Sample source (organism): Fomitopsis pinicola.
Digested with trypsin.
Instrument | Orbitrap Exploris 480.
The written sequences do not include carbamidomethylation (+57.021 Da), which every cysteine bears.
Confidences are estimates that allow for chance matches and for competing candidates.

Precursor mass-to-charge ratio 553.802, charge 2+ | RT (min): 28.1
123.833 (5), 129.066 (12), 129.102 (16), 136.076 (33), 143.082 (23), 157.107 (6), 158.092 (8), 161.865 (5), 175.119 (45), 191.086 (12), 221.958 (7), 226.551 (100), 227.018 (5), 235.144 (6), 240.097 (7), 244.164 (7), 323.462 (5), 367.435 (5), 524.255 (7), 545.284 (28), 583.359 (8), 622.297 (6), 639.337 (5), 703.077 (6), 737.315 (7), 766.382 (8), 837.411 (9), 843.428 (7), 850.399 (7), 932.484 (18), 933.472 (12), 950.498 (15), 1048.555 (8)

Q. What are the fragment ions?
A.
136.08 → Imm-Y
157.11 → y1-H2O
158.09 → y1-NH3
175.12 → y1
524.26 → y4
545.28 → precursor-NH3++
583.36 → b5
766.38 → y6
837.41 → y7
932.48 → b8
933.47 → y8-NH3
950.50 → y8

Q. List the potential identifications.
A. RLALEAYDR
Estimated confidence: confident

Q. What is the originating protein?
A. Metalloprotease (FOMPIDRAFT_159018, S8FVW8, Fomitopsis schrenkii), residues 320 to 328.

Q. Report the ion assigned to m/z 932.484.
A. The ion b8 gives the peak at m/z 932.484; it corresponds to the first 8 residues (RLALEAYD), charge 1+.

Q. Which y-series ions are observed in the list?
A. y1, y4, y6, y7 and y8.

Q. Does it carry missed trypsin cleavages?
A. n = 1; after R1.